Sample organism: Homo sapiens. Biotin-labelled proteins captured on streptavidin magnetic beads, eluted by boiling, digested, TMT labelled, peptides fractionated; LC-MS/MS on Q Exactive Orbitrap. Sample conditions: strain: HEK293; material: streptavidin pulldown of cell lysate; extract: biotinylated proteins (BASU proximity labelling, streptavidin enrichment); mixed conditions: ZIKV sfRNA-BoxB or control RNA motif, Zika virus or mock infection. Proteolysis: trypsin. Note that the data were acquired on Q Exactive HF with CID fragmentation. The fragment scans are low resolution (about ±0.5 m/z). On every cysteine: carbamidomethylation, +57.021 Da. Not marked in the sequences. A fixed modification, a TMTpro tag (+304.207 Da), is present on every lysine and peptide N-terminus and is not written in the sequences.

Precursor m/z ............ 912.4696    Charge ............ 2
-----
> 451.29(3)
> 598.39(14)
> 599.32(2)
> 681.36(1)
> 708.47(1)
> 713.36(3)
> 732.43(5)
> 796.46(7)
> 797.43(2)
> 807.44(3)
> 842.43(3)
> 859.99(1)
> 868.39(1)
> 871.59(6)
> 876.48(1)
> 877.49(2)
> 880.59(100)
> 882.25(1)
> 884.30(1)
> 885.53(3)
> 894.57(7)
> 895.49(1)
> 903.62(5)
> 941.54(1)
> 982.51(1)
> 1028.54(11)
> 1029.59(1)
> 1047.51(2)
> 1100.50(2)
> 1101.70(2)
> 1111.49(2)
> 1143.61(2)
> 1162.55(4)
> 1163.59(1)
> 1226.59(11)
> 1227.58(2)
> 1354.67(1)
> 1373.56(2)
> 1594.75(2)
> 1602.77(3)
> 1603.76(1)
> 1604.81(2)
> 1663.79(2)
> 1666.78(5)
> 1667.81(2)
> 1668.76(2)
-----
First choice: TM[Oxidation]QDSVEDFK
Conf.: 99%
Also possible: none in contention
Molecular formula: C66[13C]14H128N14[15N]4O27S | Monoisotopic mass: 1822.9268 Da | From protein: Keratin, type II cytoskeletal 4 (KRT4, P19013) | Species: Homo sapiens | Order not fixed by the main ion series: T1-Q3, S5-V6
Peak annotations:
| m/z | ion |
|---|---|
| 451.29 | y1+ +K |
| 598.39 | y2+ +F |
| 713.36 | y3+ +D |
| 842.43 | y4+ +E |
| 1028.54 | y6+ +SV |
| 681.36 | b3+ +TM[Oxidation]Q |
| 796.46 | b4+ +D |
| 982.51 | b6+ +SV |
| 1111.49 | b7+ +E |
| 1226.59 | b8+ +D |
| 1373.56 | b9+ +F |
| 903.62 | precursor-H2O++ |
| 599.32 | y2+ iso1 |
| 797.43 | b4+ iso1 |
| 1029.59 | y6+ iso1 |
| 1227.58 | b8+ iso1 |